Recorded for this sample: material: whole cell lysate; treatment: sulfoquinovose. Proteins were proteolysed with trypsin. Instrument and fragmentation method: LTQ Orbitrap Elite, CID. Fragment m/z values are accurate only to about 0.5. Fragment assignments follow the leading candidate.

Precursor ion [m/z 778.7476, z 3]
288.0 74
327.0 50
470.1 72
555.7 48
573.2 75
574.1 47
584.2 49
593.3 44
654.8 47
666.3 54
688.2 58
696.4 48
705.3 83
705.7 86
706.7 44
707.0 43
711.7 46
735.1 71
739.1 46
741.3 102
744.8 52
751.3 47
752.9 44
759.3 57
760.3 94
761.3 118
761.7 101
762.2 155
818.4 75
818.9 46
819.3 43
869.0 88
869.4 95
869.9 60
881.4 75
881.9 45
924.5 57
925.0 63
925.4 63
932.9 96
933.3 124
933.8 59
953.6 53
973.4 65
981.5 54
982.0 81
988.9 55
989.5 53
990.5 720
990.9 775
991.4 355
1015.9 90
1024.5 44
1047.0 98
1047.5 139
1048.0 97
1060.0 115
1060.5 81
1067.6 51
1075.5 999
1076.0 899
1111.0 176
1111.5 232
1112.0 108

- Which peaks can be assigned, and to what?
  759.3 [y7], 973.4 [y9], 705.7 [y13^2], 762.2 [y14^2], 818.4 [y15^2], 869.4 [y16^2], 933.3 [y17^2], 990.9 [y18^2], 1047.5 [y19^2], 1075.5 [y20^2], 1111.5 [y21^2], 739.1 [b14^2], 881.4 [b17^2], 741.3 [y7-H2O or y21^3], 982.0 [y18-NH3^2 or y18-H2O^2]

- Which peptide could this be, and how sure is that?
  IAGIDQTLIELGHDVADLGDLR - 0.99

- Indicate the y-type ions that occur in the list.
  y7, y9, y13, y14, y15, y16, y17, y18, y19, y20 and y21.

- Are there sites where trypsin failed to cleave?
  No, none.

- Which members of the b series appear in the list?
  b14 and b17.

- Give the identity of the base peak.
  What appears at m/z 1075.5 is y20^2, namely the last 20 residues (GIDQTLIELGHDVADLGDLR), charge 2+.